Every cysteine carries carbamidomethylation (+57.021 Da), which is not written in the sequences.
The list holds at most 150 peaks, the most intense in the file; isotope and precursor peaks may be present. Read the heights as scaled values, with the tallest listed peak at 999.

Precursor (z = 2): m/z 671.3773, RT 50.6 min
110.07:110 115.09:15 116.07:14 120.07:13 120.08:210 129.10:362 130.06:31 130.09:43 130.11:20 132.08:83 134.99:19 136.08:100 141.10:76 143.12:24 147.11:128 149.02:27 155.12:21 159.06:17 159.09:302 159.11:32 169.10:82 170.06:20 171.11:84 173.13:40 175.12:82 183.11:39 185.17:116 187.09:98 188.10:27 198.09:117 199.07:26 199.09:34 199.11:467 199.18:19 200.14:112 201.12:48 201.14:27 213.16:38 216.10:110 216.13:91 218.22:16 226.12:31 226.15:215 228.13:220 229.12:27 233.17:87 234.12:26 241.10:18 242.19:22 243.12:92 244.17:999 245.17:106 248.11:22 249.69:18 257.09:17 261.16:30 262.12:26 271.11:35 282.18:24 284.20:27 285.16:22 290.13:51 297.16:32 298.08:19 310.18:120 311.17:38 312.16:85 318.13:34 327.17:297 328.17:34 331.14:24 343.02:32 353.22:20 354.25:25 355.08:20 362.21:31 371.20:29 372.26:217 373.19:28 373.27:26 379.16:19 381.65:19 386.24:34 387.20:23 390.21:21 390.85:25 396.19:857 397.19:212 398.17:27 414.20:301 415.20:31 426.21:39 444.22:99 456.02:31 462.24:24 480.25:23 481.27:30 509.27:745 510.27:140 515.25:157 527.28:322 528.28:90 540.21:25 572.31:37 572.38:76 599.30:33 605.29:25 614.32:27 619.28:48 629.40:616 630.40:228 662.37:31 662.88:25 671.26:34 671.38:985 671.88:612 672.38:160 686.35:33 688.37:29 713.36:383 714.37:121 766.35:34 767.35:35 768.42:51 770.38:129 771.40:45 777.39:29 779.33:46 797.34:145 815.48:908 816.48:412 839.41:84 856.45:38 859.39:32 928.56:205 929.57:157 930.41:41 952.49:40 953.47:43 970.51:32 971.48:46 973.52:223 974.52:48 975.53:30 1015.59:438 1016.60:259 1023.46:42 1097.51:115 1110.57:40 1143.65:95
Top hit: (+42.01)-GVQSLWGSLKPK (very high, 99%)
Chemical formula: C62H100N16O17
Calculated monoisotopic mass: 1340.7452 Da
Source protein: Amyloid beta precursor protein binding family B member 1 (APBB1, O00213)
Position in protein: 692-703
Precursor neutral mass: 1340.740 Da
Annotation: 244.17 = y2, 671.38 = parent 2+, 815.48 = y7, 396.19 = b4-H2O, 509.27 = b5-H2O, 629.40 = y6, 671.88 = parent 2+ iso1, 199.11 = b2, 1015.59 = y9, 816.48 = y7 iso1, 713.36 = b6, 129.10 = y1-H2O, 527.28 = b5, 159.09 = W immonium, 414.20 = b4, 327.17 = b3, 1016.60 = y9 iso1, 630.40 = y6 iso1, 228.13 = int. VQ, 372.26 = y3, 226.15 = y2-H2O, 397.19 = b4-H2O iso1, 928.56 = y8, 672.38 = parent 2+ iso2, 929.57 = y8 iso1, 510.27 = b5-H2O iso1, 770.38 = b7, 147.11 = y1, 714.37 = b6 iso1, 198.09 = int. QS-H2O, 200.14 = int. VQ-CO, 216.10 = int. QS, 245.17 = y2 iso1, 444.22 = int. SLWG, 1143.65 = y10, 528.28 = b5 iso1, 839.41 = b8-H2O, 171.11 = a2, 201.12 = int. SL, 953.47 = b9-NH3, 130.09 = y1-NH3, 952.49 = b9-H2O, 173.13 = int. SL-CO, 183.11 = int. SL-H2O, 199.09 = int. QS-H2O iso1, 386.24 = int. GSLK, 970.51 = b9, 188.10 = int. QS-CO, 201.14 = int. VQ-CO iso1, 373.27 = y3 iso1, 354.25 = y3-H2O, 331.14 = int. WGS, 387.20 = int. SLW, 242.19 = int. LK, 130.11 = y1-H2O iso1

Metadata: Biological source: Homo sapiens. Proteolysis: trypsin. Which fragmentation method? HCD.